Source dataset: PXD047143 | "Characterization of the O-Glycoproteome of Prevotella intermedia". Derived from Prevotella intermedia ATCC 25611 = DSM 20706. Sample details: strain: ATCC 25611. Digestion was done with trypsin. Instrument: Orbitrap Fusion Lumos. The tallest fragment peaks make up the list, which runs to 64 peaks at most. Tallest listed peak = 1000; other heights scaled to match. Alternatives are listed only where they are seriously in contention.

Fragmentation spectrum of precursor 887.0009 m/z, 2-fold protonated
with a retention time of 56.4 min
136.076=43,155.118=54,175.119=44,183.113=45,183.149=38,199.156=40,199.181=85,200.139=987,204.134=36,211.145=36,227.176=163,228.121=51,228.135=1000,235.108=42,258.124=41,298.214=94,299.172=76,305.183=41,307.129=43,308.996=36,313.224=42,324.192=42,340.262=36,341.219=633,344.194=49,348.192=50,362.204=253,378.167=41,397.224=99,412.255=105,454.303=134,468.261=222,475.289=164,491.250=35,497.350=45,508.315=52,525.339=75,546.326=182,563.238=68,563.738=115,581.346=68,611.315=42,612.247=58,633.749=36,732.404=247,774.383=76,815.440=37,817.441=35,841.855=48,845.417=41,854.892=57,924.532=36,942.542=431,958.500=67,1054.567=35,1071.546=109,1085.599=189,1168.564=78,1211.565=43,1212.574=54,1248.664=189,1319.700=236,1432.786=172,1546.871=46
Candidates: {"NIILAYE[+14.0157]PIWAIGTGK": "90%"}
Calculated monoisotopic mass: 1771.9873 Da; Share of listed intensity explained: 80%; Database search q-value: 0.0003; Source protein: Triosephosphate isomerase (tpiA, A0A2M8TS90); Residues: 615-630; Organism: Prevotella intermedia; Order not shown by the fragments: N1-I2, P8-I9, G15-K16
Labelled peaks: 136.076 is Y immonium, 183.149 is int PI-28, 199.181 is int II-28, 200.139 is a2, 204.134 is y2, 211.145 is int PI, 227.176 is int II, 228.135 is b2, 235.108 is int AY, 258.124 is int WA, 298.214 is int ILA, 305.183 is y3, 307.129 is int YE[+14.0157], 313.224 is a3, 324.192 is b3-17, 340.262 is int IIL, 341.219 is b3, 344.194 is y4-18, 348.192 is int LAY, 362.204 is y4, 378.167 is int AYE[+14.0157], 397.224 is int PIW, 454.303 is b4, 468.261 is int PIWA, 475.289 is y5, 491.250 is int LAYE[+14.0157], 508.315 is b5-17, 525.339 is b5, 546.326 is y6, 581.346 is int PIWAI, 732.404 is y7, 924.532 is y9-18, 942.542 is y9, 1085.599 is y10, 1248.664 is y11, 1319.700 is y12, 1432.786 is y13